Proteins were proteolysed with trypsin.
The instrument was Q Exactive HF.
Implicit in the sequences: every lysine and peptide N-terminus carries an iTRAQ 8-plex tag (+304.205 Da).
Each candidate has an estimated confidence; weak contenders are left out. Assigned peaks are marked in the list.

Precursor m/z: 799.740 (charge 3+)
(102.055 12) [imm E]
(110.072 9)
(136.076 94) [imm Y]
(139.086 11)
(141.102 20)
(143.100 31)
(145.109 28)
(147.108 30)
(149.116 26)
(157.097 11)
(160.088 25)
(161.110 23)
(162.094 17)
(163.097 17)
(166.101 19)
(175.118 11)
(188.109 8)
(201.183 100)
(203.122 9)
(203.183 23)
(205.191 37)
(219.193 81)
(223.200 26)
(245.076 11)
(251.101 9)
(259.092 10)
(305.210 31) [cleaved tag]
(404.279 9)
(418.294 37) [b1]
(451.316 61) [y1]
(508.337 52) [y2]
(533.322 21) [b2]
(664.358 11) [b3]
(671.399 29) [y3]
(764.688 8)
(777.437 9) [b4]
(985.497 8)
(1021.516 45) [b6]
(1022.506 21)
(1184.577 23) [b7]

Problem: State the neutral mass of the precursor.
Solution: First m/z − 1.00728, then × 3: 2396.198 Da.

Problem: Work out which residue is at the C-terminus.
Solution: Residue: lysine (K).

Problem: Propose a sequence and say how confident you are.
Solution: LDMLEDYIDENAYGK 99%